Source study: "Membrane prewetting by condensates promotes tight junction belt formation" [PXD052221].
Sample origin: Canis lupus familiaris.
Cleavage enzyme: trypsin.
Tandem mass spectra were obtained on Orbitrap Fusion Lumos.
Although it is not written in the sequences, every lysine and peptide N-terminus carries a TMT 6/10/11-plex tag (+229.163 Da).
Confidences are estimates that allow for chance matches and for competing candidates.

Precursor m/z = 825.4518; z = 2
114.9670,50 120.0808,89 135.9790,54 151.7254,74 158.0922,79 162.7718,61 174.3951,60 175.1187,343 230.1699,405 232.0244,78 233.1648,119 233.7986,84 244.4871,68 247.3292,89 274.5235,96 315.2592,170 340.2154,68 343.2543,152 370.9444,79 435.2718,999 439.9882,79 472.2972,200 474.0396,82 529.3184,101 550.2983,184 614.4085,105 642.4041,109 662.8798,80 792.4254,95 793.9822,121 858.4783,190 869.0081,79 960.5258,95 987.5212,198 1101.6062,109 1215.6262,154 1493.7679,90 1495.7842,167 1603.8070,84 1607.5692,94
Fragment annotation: imm(F) = 120.0808, y1-NH3 = 158.0922, y1 = 175.1187, tag ion = 230.1699, a1 = 315.2592, b1 = 343.2543, y3 = 435.2718, b2 = 472.2972, b3 = 529.3184, y4 = 550.2983, a4 = 614.4085, b4 = 642.4041, y6 = 792.4254, b6 = 858.4783, b7 = 987.5212, b9 = 1215.6262
Proposed peptide: LEGLTDEIN(deam)FLR (confidence 0.99)
PTMs: deamidation on N9; Calculated monoisotopic mass: 1648.8875 Da; Precursor error: +0.9 ppm; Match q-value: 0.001; Precursor neutral mass: 1648.889 Da; Residues the ladder does not order: T5-D6, F10-L11